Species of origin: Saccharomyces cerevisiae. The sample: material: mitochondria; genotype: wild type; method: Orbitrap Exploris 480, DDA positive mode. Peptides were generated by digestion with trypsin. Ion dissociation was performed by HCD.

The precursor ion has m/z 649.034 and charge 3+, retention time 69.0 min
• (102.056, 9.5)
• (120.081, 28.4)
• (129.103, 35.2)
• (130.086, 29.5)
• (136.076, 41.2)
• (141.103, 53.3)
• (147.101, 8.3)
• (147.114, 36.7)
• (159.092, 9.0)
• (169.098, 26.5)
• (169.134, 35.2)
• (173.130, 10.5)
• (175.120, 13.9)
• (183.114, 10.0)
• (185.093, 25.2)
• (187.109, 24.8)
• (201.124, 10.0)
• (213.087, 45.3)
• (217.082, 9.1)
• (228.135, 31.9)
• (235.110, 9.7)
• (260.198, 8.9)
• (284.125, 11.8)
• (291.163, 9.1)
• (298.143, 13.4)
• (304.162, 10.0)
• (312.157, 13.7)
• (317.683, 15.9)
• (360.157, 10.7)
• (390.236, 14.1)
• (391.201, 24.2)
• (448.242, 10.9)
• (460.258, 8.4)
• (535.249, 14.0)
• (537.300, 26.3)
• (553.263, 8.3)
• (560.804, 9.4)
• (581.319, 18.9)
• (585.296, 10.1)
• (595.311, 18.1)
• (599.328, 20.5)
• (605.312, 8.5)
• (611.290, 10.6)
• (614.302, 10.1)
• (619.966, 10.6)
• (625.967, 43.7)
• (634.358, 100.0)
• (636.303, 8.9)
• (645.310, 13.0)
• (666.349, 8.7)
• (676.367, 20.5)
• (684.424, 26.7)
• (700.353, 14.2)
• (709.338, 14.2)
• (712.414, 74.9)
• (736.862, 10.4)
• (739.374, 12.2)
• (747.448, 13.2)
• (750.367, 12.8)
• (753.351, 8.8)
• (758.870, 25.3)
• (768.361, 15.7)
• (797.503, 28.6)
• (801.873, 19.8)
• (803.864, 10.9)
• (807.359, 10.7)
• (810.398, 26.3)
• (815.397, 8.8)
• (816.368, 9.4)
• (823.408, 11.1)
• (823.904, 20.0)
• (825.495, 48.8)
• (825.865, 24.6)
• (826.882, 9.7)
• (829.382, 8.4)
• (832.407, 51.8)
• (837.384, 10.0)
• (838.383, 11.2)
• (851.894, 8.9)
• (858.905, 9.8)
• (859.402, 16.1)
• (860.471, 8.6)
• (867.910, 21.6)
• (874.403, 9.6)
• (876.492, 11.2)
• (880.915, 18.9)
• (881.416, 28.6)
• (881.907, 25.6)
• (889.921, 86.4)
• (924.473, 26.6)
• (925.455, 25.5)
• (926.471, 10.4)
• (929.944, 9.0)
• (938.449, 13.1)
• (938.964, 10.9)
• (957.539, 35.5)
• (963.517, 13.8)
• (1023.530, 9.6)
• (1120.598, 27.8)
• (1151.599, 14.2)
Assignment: RQNISLLPVDTLFATEK [near certain]
Formula: C87H145N23O27; Bonds covered: 8 of 16; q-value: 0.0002; From protein: Mitochondrial RNA-splicing protein MRS1 (MRS1, P07266); Species: Saccharomyces cerevisiae; Order not shown by the fragments: R1-S5, D10-L12, A14-E16
What each peak is: imm E (102.056), imm F (120.081), y(1)-H2O (129.103), y(1)-NH3 (130.086), y(1) (147.114), b(5)-H2O^2+ (291.163), y(4) (448.242), y(10)^2+ (560.804), b(5)-H2O (581.319), y(5) (595.311), b(5) (599.328), b(6) (712.414), a(7) (797.503), b(7) (825.495), y(8) (924.473), y(9) (1023.530), y(10) (1120.598)